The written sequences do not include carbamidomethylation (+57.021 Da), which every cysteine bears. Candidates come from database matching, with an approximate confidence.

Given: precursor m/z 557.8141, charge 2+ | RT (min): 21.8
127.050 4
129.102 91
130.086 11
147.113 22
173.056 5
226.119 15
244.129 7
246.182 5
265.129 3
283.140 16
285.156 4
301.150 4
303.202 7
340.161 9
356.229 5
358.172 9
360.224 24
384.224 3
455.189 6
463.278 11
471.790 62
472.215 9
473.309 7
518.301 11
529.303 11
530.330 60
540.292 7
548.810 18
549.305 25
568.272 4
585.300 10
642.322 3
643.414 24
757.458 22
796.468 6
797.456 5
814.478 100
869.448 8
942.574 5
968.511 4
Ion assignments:
- y1 +K, 147.113
- y2 +V, 246.182
- y3 +G, 303.202
- y4 +G, 360.224
- y5 +L, 473.309
- y6 +G, 530.330
- y7 +I, 643.414
- y8 +N, 757.458
- y9 +G, 814.478
- y10 +K, 942.574
- y10^2, 471.790
- y11^2 +D, 529.303
- b2 +GD, 173.056
- b3 +K, 301.150
- b4 +G, 358.172
- b5 +N, 472.215
- b6 +I, 585.300
- b7 +G, 642.322
- b10 +LGG, 869.448
- b11 +V, 968.511
- y1-H2O, 129.102
- y1-NH3, 130.086
- y9-NH3, 797.456
- y10-NH3^2, 463.278
- b3-H2O, 283.140
- b4-H2O, 340.161
- b5-NH3, 455.189
- b6-NH3, 568.272
- precursor-H2O^2, 548.810
- precursor-NH3^2, 549.305
- DK internal, 244.129
- GNI internal, 285.156
Possible sequences:
#1 GDKGNIGLGGVK (confidence 99%)
Matched intensity: 92%
Bond coverage: 11 of 11
Neutral mass: 1113.614 Da
Residues the ladder does not order: none

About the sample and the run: Sample conditions: run type: standard. Ions fragmented via HCD. Sample: chemically synthesised peptides.